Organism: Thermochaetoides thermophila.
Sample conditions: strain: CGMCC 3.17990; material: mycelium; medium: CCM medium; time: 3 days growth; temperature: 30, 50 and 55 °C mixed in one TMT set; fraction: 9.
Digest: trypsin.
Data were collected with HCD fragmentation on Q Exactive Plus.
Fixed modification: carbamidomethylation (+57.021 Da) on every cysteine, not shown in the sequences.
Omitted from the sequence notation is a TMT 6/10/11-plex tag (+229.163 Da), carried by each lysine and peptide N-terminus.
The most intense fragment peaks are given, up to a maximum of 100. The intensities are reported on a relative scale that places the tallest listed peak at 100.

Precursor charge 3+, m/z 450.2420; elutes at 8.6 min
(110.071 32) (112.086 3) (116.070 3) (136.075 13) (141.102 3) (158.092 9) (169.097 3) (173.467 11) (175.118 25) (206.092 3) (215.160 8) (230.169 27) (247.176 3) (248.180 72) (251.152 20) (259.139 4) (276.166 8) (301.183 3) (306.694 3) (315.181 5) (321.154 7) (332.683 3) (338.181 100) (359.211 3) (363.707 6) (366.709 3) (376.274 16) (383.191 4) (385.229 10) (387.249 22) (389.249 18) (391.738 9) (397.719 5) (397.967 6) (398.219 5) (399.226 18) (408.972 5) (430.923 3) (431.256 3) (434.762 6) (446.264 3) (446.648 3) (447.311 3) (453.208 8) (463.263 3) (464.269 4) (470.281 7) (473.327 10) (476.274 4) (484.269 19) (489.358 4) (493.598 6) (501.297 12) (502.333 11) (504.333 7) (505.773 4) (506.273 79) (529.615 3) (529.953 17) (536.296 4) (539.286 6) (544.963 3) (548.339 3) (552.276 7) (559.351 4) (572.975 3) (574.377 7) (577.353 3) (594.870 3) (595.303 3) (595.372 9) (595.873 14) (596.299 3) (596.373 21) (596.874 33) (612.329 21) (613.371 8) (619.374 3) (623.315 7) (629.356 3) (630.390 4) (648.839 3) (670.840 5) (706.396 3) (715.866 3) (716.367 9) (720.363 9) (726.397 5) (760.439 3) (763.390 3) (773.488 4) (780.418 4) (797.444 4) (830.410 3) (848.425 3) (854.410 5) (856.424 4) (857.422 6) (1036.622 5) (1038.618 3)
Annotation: {"175.118": "y(1)", "338.181": "y(2)", "453.208": "y(3)", "552.276": "y(4)", "623.315": "y(5)", "720.363": "y(6)", "848.425": "y(7)", "501.297": "b(2)", "251.152": "b(2)++", "629.356": "b(3)", "315.181": "b(3)++", "363.707": "b(4)++", "797.444": "b(5)", "399.226": "b(5)++", "506.273": "b(7)++", "158.092": "y(1)-NH3", "321.154": "y(2)-NH3", "830.410": "y(7)-H2O", "484.269": "b(2)-NH3", "612.329": "b(3)-NH3", "780.418": "b(5)-NH3", "383.191": "PAVD internal", "112.086": "imm. R-NH3", "136.075": "imm. Y", "230.169": "cleaved tag"}
Call: RDQPAVDYR
Reliability: 0.99
Other candidates: none
Mods: only the fixed ones
Precursor error: -4.2 ppm
Intensity explained: 43%
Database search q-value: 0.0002
Organism: Chaetomium thermophilum
Residues whose order the peaks leave open: R1-D2